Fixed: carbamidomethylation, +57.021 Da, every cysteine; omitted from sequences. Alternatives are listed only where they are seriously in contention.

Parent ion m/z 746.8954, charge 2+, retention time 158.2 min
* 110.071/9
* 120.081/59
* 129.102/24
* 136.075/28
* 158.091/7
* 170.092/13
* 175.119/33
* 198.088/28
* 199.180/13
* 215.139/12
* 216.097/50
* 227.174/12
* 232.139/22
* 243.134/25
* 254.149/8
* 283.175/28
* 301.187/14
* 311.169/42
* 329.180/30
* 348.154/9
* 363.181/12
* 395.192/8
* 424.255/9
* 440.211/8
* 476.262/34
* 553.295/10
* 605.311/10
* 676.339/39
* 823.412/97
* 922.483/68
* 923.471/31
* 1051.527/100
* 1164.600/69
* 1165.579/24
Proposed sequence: GGTLLEVFAELMGR
Confidence in the match: low
Lower-ranked matches: GGTLIEVFAELMGR [low]
The sequence fits with Ile and with Leu.
Peak annotations (best match):
* 175.119 = y1+ +R
* 232.139 = y2+ +G
* 363.181 = y3+ +M
* 476.262 = y4+ +L
* 605.311 = y5+ +E
* 676.339 = y6+ +A
* 823.412 = y7+ +F
* 922.483 = y8+ +V
* 1051.527 = y9+ +E
* 1164.600 = y10+ +L
* 216.097 = b3+ +GGT
* 329.180 = b4+ +L
* 158.091 = y1-NH3+
* 198.088 = b3-H2O+
* 311.169 = b4-H2O+
* 424.255 = b5-H2O+
* 553.295 = b6-H2O+
* 301.187 = a4+
* 199.180 = internal LL-CO
* 215.139 = internal TL
* 227.174 = internal LL
* 243.134 = internal LE
* 348.154 = internal FAE
* 120.081 = Imm-F

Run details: The biological source of the sample is Glycine max. Leaf protein extracted with a plant total protein kit after methanol/acetone washes, tryptic digestion, shotgun LC-MS/MS on Orbitrap, Mascot search against soybean RefSeq. The sample: material: leaf; setting: growth chamber, vermiculite; time: 28 days after planting. Proteins were digested with trypsin. For these measurements the instrument was Q Exactive HF.